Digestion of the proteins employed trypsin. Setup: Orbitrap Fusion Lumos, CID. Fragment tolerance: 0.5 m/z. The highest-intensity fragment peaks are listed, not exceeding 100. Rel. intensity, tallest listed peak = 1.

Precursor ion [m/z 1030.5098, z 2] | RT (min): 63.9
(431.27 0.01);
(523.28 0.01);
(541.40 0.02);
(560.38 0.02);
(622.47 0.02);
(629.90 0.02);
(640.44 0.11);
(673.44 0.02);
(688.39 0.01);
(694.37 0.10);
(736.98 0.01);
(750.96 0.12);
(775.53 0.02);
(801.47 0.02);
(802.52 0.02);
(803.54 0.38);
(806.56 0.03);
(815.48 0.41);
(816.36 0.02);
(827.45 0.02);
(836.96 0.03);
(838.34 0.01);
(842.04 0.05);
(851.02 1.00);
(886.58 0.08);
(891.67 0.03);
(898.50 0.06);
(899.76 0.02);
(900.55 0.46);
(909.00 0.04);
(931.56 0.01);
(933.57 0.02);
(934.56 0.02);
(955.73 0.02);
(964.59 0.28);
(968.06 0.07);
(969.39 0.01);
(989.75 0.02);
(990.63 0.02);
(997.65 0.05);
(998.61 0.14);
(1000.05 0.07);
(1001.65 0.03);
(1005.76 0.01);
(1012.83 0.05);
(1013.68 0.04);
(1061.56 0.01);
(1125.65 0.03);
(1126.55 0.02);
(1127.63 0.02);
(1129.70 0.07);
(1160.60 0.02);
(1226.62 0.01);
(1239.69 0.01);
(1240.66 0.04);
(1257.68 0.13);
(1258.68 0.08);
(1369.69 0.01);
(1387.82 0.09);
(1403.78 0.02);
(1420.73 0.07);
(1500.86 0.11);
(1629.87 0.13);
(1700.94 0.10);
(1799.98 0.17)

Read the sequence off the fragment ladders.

With a charge of 2+, the precursor at m/z 1030.5098 amounts to 2059.005 Da as a neutral molecule.

y fragments, read from the C-terminus, starting with one water and one proton (19.018):
y? 431.27: +412.25 = a gap, left open
y? 560.38: +129.11 = E
y? 673.44: +113.06 = L/I
y? 1257.68: +584.24 = a gap, left open
y? 1420.73: +163.05 = Y
What is left from the last y ion to MH+: 639.28 = a gap, left open

In the b series, reading runs from the N-terminus and begins at a proton (1.007):
b? 541.40: +540.39 = a gap, left open
b? 640.44: +99.04 = V
b? 803.54: +163.10 = Y
b? 900.55: +97.01 = P
b? 1001.65: +101.10 = T
b? 1129.70: +128.05 = Q
b? 1387.82: +258.12 = possibly E + E
b? 1500.86: +113.04 = L/I
b? 1629.87: +129.01 = E
b? 1700.94: +71.07 = A
b? 1799.98: +99.04 = V
Final b -> MH+ less water: 242.02 = perhaps E + L/I, or N + Q (order unknown)

From these steps alone: [gap 540.39]VYPTQ[gap 258.12]LEAV[gap 242.02]. Each L may be isoleucine.

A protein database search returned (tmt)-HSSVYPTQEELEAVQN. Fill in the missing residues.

540.39: (tmt)-HSS, 540.286 by calculation
258.12: EE, 258.085 by calculation
242.02: QN, 242.102 by calculation
Whole peptide: calculated 2059.006 Da, measured 2059.005.

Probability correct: 99%
Fragment assignments:
* 431.27 = y4
* 560.38 = y5
* 673.44 = y6
* 1257.68 = y11
* 1420.73 = y12
* 541.40 = b3
* 640.44 = b4
* 803.54 = b5
* 900.55 = b6
* 1001.65 = b7
* 1129.70 = b8
* 1387.82 = b10
* 694.37 = b10++
* 1500.86 = b11
* 750.96 = b11++
* 1629.87 = b12
* 815.48 = b12++
* 1700.94 = b13
* 851.02 = b13++
* 1799.98 = b14
* 964.59 = b15++
* 1239.69 = y11-H2O
* 622.47 = b4-H2O
* 1369.69 = b10-H2O
* 842.04 = b13-H2O++